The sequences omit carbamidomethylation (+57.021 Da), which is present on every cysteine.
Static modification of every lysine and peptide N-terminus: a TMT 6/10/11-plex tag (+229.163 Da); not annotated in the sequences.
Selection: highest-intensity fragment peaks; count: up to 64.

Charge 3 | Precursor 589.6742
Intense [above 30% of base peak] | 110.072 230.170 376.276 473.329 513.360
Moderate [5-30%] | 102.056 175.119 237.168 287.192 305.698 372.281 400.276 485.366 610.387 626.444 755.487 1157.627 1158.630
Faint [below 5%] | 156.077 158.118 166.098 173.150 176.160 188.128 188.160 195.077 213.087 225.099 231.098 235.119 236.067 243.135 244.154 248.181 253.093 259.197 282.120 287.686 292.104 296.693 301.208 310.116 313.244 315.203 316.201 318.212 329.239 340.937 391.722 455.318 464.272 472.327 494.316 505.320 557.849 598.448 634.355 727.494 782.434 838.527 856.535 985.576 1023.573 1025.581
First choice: GIIIETEGDHPK (confidence 0.99)
Elemental formula: C73[13C]8H133N17[15N]2O24
Monoisotopic mass: 1765.9980 Da
Precursor error: +1.6 ppm
Bond coverage: 10 of 11
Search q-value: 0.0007
Protein's organism: Mus musculus
Precursor neutral mass: 1766.001 Da
Stretches of unproven order: G8-D9
Marked peaks: 376.276 is y1, 473.329 is y2, 237.168 is y2 2+, 610.387 is y3, 305.698 is y3 2+, 782.434 is y5, 391.722 is y5 2+, 287.192 is b1, 400.276 is b2, 513.360 is b3, 626.444 is b4, 755.487 is b5, 856.535 is b6, 985.576 is b7, 1157.627 is b9, 455.318 is y2-H2O, 838.527 is b6-H2O, 259.197 is a1, 372.281 is a2, 485.366 is a3, 598.448 is a4, 727.494 is a5, 213.087 is int(ET-H2O), 225.099 is int(DH-CO), 231.098 is int(ET), 235.119 is int(HP), 243.135 is int(IE), 253.093 is int(DH), 310.116 is int(GDH), 102.056 is immonium E, 110.072 is immonium H, 230.170 is cleaved tag, 1158.630 is b9 13C

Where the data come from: The sample comes from Mus musculus. Recorded for this sample: strain: C57BL/6 background; material: tibialis anterior muscle; health: mixed: healthy and Duchenne muscular dystrophy models; time: 16 weeks of age; multiplexed genotypes: wild type, mdx, mdx52 (3 mice each); fraction: IEF fraction 62. Enzyme: trypsin. The instrument was Q Exactive, and the fragmentation method was HCD.